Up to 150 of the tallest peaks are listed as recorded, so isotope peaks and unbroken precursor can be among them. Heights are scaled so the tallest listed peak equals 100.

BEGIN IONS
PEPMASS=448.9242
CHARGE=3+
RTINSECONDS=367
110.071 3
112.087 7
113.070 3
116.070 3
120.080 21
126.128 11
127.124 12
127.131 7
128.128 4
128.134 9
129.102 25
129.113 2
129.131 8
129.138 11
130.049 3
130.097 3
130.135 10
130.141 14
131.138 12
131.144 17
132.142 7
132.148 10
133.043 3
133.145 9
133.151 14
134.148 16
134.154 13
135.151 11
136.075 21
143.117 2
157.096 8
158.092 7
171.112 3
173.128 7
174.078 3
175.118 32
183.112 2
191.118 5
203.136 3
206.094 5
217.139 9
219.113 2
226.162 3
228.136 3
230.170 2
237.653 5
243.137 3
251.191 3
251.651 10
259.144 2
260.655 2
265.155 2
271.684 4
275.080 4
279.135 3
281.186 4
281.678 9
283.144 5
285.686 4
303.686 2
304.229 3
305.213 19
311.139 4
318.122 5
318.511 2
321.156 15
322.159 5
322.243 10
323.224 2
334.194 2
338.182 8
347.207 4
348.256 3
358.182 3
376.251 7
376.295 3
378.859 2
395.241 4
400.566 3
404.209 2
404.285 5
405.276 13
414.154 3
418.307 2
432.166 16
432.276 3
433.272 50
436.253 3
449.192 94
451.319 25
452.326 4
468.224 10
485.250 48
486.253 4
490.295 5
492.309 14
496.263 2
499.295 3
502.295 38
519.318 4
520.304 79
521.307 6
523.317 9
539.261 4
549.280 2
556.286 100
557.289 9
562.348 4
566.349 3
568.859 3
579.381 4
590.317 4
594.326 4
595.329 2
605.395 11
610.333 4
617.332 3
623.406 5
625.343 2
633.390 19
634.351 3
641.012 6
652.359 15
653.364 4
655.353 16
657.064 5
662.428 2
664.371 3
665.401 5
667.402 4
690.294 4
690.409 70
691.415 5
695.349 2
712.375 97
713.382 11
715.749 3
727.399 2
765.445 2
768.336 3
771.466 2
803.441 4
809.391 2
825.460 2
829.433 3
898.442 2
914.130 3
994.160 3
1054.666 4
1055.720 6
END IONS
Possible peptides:
* (+304.21)-QSLGVAFYR [99%]
Modified residues: a TMTpro tag on the N-terminus; Molecular formula: C56[13C]7H98N14[15N]2O16; Mass error: -1.1 ppm; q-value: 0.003; Source protein: Ras-related protein Rab-7a (RAB7A, P51149); Species: Homo sapiens; Observed mass: 1343.751 Da; Peptide ends: one end was not made by the enzyme; Stretches of unproven order: none
Marked peaks: y4 at 556.286, y6 at 712.375, b2 at 520.304, b4 at 690.409, b1 at 433.272, y3 at 485.250, b2-H2O at 502.295, y1 at 175.118, internal GV-CO at 129.102, imm(Y) at 136.075, imm(F) at 120.080, b3 at 633.390, cleaved tag at 305.213, reporter at 131.144, y5 at 655.353, reporter at 134.148, y2-NH3 at 321.156, reporter at 133.151, a2 at 492.309, reporter at 130.141, a1 at 405.276, reporter at 134.154, reporter at 127.124, reporter at 131.138, reporter at 126.128, a3 at 605.395, reporter at 135.151, y6+i at 713.382, reporter at 129.138, reporter at 130.135, reporter at 132.148, y3-NH3 at 468.224, y4+i at 557.289, reporter at 133.145, reporter at 128.134, y2 at 338.182, internal GV at 157.096, reporter at 129.131, y1-NH3 at 158.092, reporter at 132.142, reporter at 127.131, imm(R-NH3) at 112.087, b2+i at 521.307, b4+i at 691.415, y2-NH3+i at 322.159, internal AF-CO at 191.118, internal FY-CO at 283.144, reporter at 128.128, y4-NH3 at 539.261, y3+i at 486.253, internal FY at 311.139, internal GVA at 228.136, internal LG at 171.112, imm(R) at 129.113, y6-NH3 at 695.349, y7 at 825.460, b5-H2O at 771.466, internal LG-CO at 143.117, internal AF at 219.113

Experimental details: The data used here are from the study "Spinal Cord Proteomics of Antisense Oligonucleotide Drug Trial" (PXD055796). Organism(s): Homo sapiens. Conditions of this sample: run type: fraction series; material: spinal cord tissue; extract: high-pH reversed-phase peptide fraction; fraction: 06. The enzyme used for digestion was trypsin. Spectra were recorded on Orbitrap Astral using HCD fragmentation.